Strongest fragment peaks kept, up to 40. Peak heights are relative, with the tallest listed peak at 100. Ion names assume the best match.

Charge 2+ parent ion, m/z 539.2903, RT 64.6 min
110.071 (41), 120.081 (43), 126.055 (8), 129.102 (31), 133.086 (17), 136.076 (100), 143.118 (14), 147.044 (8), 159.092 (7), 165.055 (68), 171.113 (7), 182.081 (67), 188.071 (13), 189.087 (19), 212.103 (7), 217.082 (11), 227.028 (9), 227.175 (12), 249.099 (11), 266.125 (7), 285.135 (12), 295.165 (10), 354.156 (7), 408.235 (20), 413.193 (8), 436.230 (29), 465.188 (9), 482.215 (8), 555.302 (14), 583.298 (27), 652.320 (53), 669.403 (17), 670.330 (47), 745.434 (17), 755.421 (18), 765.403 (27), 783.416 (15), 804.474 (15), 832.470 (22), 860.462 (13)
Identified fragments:
ion	m/z
y1 +Y	182.08
y2 +L	295.17
b2 +AV	171.11
b4 +QH	436.23
b5 +F	583.30
b6 +S	670.33
b7 +L	783.42
b6-H2O	652.32
b7-H2O	765.40
a2	143.12
a4	408.24
a5	555.30
a7	755.42
internal-LL	227.18
internal-QH	266.13
internal-HF	285.14
internal-QHF	413.19
imm. H	110.07
imm. F	120.08
imm. Y	136.08
Best candidate: AVQHFSLLY (prob. 0.99)
Precursor mass error: +0.5 ppm
Backbone bonds with an ion: 6 of 8
Protein: BOS complex subunit NCLN (NCLN, Q969V3)
Location: 542-550
Taxon: Homo sapiens
Precursor neutral mass: 1076.566 Da
Order not fixed by the main ion series: A1-V2, Q3-H4

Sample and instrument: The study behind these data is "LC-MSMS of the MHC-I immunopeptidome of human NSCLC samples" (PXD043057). Source species: Homo sapiens. Experimental condition: material: lung tumor tissue; clinical group: non-small cell lung carcinoma; extract: MHC class I immunoprecipitation (W6/32), eluted peptides. Keep in mind that nobody digested this sample with a protease before measuring it. Instrument for these spectra: orbitrap.